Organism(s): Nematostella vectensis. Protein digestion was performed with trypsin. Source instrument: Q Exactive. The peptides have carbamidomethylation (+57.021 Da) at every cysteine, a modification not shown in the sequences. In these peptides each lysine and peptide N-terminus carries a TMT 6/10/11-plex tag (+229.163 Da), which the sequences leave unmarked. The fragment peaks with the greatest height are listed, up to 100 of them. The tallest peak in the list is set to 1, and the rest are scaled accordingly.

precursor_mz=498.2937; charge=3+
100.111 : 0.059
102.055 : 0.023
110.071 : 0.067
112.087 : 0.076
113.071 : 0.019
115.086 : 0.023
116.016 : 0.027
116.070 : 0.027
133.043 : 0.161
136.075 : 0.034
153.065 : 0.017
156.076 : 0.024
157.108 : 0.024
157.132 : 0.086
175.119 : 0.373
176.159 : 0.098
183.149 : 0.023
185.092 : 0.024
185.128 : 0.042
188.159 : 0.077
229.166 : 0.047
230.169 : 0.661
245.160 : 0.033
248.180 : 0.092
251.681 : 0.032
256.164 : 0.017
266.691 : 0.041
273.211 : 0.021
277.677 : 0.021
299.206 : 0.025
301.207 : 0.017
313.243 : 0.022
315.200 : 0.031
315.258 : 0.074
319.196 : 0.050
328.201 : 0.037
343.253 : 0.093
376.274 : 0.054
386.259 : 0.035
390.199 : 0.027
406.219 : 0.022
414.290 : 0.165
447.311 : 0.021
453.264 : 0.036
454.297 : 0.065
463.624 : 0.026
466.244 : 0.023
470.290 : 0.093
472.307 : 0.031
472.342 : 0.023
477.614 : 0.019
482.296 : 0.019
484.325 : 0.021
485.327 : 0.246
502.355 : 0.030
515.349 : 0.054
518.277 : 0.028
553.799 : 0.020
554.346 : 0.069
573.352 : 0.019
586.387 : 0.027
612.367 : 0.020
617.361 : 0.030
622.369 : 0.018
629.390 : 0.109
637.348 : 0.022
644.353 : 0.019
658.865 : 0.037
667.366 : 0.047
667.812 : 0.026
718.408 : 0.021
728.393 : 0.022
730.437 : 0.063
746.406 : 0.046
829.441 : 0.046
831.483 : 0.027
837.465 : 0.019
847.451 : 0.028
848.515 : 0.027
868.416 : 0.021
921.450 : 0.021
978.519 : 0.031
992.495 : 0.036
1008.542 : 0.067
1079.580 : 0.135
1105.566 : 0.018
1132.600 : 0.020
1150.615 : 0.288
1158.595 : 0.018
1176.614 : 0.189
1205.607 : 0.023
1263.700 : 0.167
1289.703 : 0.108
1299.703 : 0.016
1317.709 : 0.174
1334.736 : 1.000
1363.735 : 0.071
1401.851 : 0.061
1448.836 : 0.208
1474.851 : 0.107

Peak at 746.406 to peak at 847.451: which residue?
The gap amounts to 101.045; the matching residue is threonine (T) at residue mass 101.048.

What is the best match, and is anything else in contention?
1. LAACTTNKR (99%)

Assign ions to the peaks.
112.09: immonium R-NH3, 133.04: immonium C(cam), 157.11: y1-H2O, 175.12: y1, 230.17: tag ion, 266.69: y2++, 315.20: y3-NH3++, 315.26: a1, 343.25: b1, 414.29: b2, 485.33: b3, 515.35: y2-NH3, 573.35: internal-TNK, 629.39: y3-NH3, 718.41: a5, 728.39: b5-H2O, 730.44: y4-NH3, 746.41: b5, 829.44: b6-H2O, 831.48: y5-NH3, 847.45: b6, 848.52: y5, 1008.54: y6, 1079.58: y7, 1132.60: y8-H2O, 1150.62: y8